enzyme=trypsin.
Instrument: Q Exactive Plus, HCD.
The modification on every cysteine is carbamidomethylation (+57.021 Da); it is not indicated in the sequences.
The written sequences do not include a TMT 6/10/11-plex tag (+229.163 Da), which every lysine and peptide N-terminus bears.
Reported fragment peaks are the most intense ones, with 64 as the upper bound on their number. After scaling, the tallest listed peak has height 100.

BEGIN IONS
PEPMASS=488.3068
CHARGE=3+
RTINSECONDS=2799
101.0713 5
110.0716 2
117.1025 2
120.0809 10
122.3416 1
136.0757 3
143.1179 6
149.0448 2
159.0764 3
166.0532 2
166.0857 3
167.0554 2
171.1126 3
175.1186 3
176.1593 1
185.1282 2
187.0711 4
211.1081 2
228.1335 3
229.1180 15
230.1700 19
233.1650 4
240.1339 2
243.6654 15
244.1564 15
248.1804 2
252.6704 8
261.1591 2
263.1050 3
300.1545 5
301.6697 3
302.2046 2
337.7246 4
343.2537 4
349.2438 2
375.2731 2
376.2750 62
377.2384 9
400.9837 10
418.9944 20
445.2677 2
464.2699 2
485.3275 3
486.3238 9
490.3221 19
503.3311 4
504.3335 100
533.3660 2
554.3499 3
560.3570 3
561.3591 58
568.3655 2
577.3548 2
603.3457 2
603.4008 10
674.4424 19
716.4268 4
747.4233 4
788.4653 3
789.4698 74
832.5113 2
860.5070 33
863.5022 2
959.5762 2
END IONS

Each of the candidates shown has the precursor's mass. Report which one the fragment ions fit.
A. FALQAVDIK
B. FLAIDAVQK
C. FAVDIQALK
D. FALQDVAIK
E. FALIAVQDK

The answer is B. The b and y ions that match come to 3 for A, 13 for B, 2 for C, 3 for D and 5 for E.

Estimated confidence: near certain
Peak identities:
- y2, 504.3335
- b5, 789.4698
- y1, 376.2750
- b3, 561.3591
- b6, 860.5070
- whole tag, 230.1700
- b2, 490.3221
- b4, 674.4424
- y2-NH3++, 244.1564
- internal ID, 229.1180
- imm(F), 120.0809
- y3, 603.4008
- y2-H2O, 486.3238
- b1, 377.2384
- y2++, 252.6704
- internal AV-CO, 143.1179
- internal AID, 300.1545
- imm(Q), 101.0713
- internal DA, 187.0711
- y4++, 337.7246
- internal VQ, 228.1335
- internal DA-CO, 159.0764
- internal AV, 171.1126
- y3++, 302.2046
- b7, 959.5762
- a6, 832.5113
- internal LA, 185.1282
- a1, 349.2438
- a3, 533.3660